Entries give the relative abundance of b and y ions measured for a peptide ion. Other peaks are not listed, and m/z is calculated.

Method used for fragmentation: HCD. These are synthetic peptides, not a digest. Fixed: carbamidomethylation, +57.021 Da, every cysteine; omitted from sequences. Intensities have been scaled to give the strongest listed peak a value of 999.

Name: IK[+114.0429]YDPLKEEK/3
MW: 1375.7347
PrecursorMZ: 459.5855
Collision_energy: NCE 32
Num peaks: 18
147.113 190 y1
267.150 20 y4++
276.155 190 y2
317.663 50 b4++
356.229 130 b2
372.219 999 y6++
405.198 150 y3
511.264 110 y8++
519.293 50 b3
533.293 450 y4
632.333 180 y9++
634.320 300 b4
646.377 290 y5
731.372 90 b5
743.430 430 y6
844.456 70 b6
858.457 170 y7
1021.520 100 y8

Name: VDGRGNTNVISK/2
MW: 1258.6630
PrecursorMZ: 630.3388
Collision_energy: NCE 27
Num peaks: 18
147.113 60 y1
234.145 280 y2
347.229 110 y3
407.694 70 b8++
428.225 20 b4
446.297 10 y4
457.228 100 b9++
513.770 20 b10++
523.291 999 y10++
557.286 30 b11++
580.805 20 y11++
599.290 10 b6
700.337 10 b7
814.380 80 b8
832.452 20 y8
913.449 210 b9
1026.533 210 b10
1113.565 70 b11

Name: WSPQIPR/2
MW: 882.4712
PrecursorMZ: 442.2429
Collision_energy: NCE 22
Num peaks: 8
272.172 140 y2
274.119 200 b2
305.687 999 y5++
349.203 30 y6++
385.256 40 y3
513.314 40 y4
610.367 629 y5
697.399 90 y6

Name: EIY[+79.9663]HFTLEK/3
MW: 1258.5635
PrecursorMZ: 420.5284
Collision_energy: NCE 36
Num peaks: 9
147.113 999 y1
243.134 110 b2
276.155 430 y2
387.711 220 y6++
389.239 260 y3
490.287 280 y4
509.226 210 y7++
637.356 180 y5
871.339 110 b6

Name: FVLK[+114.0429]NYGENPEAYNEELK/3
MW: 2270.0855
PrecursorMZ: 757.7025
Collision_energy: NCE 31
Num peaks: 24
147.113 150 y1
247.144 619 b2
260.197 130 y2
360.228 70 b3
389.239 80 y3
518.282 70 y4
546.764 929 y9++
602.366 70 b4
603.786 60 y10++
632.325 260 y5
716.409 50 b5
795.388 460 y6
866.425 869 y7
879.472 110 b6
936.494 50 b7
956.440 120 y15++
995.468 370 y8
1012.982 190 y16++
1065.536 130 b8
1092.521 999 y9
1179.579 140 b9
1206.564 90 y10
1392.628 90 y12
1555.691 50 y13